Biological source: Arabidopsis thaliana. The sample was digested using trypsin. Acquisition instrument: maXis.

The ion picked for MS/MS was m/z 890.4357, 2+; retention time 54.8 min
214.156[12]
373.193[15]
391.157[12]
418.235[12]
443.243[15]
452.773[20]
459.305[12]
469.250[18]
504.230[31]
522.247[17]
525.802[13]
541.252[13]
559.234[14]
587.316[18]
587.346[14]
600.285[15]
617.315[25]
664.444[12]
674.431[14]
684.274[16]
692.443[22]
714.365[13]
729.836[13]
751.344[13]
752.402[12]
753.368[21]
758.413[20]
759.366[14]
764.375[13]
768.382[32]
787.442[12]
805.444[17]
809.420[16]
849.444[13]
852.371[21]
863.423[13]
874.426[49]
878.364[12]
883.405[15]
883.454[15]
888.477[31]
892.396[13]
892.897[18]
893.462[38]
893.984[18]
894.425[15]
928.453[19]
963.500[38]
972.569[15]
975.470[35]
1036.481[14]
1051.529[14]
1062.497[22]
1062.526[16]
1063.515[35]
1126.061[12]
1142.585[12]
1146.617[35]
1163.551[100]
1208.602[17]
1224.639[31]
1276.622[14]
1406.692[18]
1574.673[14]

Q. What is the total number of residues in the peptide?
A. It contains 16 residues.

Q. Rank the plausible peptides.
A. LMQMLTSTGDDELLGR
Confidence: almost certain, 99%

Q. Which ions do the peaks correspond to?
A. 1163.551 [y11]; 874.426 [y8]; 975.470 [y9]; 768.382 [y14++]; 504.230 [b4]; 617.315 [b5]; 1062.497 [y10]; 373.193 [b3]; 600.285 [b5-NH3]; 759.366 [y14-H2O++]; 587.346 [y5]; 1276.622 [y12]

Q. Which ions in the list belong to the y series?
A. y5, y8, y9, y10, y11, y12 and y14.

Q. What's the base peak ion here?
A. At m/z 1163.551 the ion is y11, which denotes the last 11 residues (TSTGDDELLGR), charge 1+.

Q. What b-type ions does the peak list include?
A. b3, b4 and b5.